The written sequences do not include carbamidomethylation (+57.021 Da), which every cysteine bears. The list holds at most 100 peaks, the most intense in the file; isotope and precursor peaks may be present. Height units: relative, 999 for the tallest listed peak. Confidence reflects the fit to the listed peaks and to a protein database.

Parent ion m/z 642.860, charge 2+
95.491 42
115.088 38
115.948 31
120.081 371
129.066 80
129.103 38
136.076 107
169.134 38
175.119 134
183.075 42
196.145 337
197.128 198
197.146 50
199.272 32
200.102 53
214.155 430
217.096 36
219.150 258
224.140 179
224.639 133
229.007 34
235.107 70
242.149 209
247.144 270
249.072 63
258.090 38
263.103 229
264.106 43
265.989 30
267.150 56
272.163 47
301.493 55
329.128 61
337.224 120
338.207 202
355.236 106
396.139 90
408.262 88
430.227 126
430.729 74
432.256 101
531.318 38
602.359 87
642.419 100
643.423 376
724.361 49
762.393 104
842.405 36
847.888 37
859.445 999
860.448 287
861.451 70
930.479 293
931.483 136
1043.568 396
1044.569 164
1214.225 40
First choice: QILAPCAVGSLR (99%)
Modifications: only the fixed ones | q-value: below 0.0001 | Precursor neutral mass: 1283.705 Da
Ion assignments: 175.119 -> y1, 214.155 -> a2, 224.140 -> b2-H2O, 242.149 -> b2, 258.090 -> PC internal, 329.128 -> APC internal, 337.224 -> b3-H2O, 338.207 -> b3-NH3, 355.236 -> b3, 408.262 -> b4-H2O, 430.227 -> y8^2, 430.729 -> y8^2 isotope, 432.256 -> y4, 531.318 -> y5, 602.359 -> y6, 762.393 -> y7, 859.445 -> y8, 860.448 -> y8 isotope, 861.451 -> y8 2nd isotope, 930.479 -> y9, 931.483 -> y9 isotope, 1043.568 -> y10, 1044.569 -> y10 isotope

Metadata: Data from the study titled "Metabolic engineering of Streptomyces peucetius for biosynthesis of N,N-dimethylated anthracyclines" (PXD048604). The sample originates from Streptomyces peucetius subsp. caesius. Cleavage enzyme: trypsin. MS2 spectra: HCD, acquired on Q Exactive HF.